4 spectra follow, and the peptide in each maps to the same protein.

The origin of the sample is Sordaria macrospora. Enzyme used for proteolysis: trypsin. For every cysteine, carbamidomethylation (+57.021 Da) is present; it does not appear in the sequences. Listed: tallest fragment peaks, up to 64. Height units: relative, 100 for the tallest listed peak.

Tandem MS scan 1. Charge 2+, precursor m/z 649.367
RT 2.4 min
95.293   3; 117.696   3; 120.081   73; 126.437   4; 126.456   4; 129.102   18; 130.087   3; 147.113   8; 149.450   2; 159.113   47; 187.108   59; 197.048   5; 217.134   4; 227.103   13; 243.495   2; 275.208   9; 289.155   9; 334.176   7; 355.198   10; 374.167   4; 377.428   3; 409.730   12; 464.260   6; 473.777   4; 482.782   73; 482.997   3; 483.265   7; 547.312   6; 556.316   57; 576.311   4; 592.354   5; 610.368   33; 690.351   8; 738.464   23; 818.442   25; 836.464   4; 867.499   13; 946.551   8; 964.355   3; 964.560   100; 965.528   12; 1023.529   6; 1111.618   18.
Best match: SVFPEKPTHKK (confidence 99%)
Fragment ions:
120.08 imm F
129.10 y1-H2O
130.09 y1-NH3
147.11 y1
159.11 a2
187.11 b2
227.10 int. PE
275.21 y2
334.18 b3
355.20 int. PEK
464.26 int. KPTH
473.78 y8-H2O^2+
482.78 y8^2+
547.31 y9-H2O^2+
556.32 y9^2+
576.31 b10^2+
592.35 y5-H2O
610.37 y5
738.46 y6
867.50 y7
946.55 y8-H2O
964.56 y8
1023.53 b9
1111.62 y9

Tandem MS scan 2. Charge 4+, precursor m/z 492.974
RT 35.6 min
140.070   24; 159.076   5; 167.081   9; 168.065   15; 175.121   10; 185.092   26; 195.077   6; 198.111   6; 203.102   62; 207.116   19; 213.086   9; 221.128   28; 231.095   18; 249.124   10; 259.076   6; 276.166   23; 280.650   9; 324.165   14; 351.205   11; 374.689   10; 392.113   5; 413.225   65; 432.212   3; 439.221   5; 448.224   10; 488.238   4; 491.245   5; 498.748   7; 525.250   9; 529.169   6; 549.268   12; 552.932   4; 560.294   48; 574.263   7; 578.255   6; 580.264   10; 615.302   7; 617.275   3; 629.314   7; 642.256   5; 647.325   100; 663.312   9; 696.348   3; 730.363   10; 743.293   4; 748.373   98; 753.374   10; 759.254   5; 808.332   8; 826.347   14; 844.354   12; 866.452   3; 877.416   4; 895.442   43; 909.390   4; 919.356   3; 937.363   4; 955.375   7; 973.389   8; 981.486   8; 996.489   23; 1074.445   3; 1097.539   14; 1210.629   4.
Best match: TEM(+15.99)EDHLTTFTSFHTR (confidence 99%)
Fragment ions:
175.12 y1
198.11 y3-H2O^2+
203.10 a2
207.12 y3^2+
213.09 b2-H2O
221.13 int. TF-CO
231.10 b2
249.12 int. TF
276.17 y2
280.65 y4^2+
324.17 y5^2+
374.69 y6^2+
392.11 int. M(+15.99)ED
413.23 y3
439.22 y7-H2O^2+
448.22 y7^2+
488.24 y12^3+
498.75 y8^2+
529.17 int. M(+15.99)EDH
549.27 y9^2+
560.29 y4
580.26 y14^3+
629.31 y5-H2O
647.33 y5
730.36 y6-H2O
748.37 y6
759.25 b6
895.44 y7
909.39 b8-CH4SO
955.38 b8-H2O
973.39 b8
996.49 y8
1074.45 b9
1097.54 y9
1210.63 y10

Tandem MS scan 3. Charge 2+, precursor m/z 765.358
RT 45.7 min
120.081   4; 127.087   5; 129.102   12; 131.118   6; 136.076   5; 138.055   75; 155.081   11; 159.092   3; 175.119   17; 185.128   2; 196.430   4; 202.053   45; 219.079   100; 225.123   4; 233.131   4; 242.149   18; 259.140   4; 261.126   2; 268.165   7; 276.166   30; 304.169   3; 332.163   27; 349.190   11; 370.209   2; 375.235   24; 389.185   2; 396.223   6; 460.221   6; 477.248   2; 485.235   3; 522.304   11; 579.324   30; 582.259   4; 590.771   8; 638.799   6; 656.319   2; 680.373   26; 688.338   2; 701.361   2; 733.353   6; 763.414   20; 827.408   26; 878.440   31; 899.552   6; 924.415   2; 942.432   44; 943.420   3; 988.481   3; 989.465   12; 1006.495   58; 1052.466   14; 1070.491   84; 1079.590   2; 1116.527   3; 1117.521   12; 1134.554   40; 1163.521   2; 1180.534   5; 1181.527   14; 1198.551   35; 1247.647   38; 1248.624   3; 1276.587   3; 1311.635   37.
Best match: AM(+15.99)LQQDM(+15.99)TGFVTR (confidence 99%)
Fragment ions:
120.08 imm F
155.08 b2-CH4SO
175.12 y1
219.08 b2
233.13 int. M(+15.99)L-CO
242.15 int. LQ
259.14 y2-NH3
261.13 int. M(+15.99)L
268.17 b3-CH4SO
276.17 y2
304.17 a3
332.16 b3
370.21 int. LQQ
375.24 y3
389.19 int. M(+15.99)LQ
396.22 b4-CH4SO
460.22 b4
485.24 int. LQQD
522.30 y4
579.32 y5
590.77 y10-H2O^2+
656.32 y11^2+
680.37 y6
733.35 prec-CH4SO^2+
763.41 y7-CH4SO
827.41 y7
878.44 y8-CH4SO
924.42 y8-H2O
942.43 y8
1006.50 y9-CH4SO
1070.49 y9
1134.55 y10-CH4SO
1180.53 y10-H2O
1181.53 y10-NH3
1198.55 y10
1311.64 y11

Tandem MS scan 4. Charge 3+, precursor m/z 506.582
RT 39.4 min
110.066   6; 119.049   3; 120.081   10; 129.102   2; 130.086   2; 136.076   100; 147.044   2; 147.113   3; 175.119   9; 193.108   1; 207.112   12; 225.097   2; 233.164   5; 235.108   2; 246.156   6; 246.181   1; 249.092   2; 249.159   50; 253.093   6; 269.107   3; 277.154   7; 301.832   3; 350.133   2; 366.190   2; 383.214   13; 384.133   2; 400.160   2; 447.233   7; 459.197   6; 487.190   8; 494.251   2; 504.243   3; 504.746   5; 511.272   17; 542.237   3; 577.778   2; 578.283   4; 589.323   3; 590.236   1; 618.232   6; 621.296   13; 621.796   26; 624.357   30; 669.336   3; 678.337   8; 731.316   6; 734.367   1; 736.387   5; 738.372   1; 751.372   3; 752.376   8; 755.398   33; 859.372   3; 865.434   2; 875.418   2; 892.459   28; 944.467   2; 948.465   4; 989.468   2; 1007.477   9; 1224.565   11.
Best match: YLSFDHMLQHAR (confidence 99%)
Fragment ions:
120.08 imm F
136.08 imm Y
175.12 y1
207.11 int. SF-CO
225.10 int. DH-CO
235.11 int. SF
246.16 y2
249.16 a2
253.09 int. DH
269.11 int. HM
277.15 b2
350.13 int. SFD
366.19 y3-NH3
383.21 y3
384.13 int. DHM
400.16 int. FDH
487.19 int. SFDH
494.25 y4-NH3
511.27 y4
577.78 y9^2+
621.30 y10^2+
624.36 y5
738.37 y6-NH3
755.40 y6
892.46 y7
1224.57 y10-NH3

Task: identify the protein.
Peptide hydrolase (SMACR_01126, A0A8S8ZU21).

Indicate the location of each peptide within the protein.
SVFPEKPTHKK (93-103), TEMEDHLTTFTSFHTR (115-130), AMLQQDMTGFVTR (272-284), YLSFDHMLQHAR (367-378).

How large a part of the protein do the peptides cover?
covered=52; length=404 residues; coverage=13%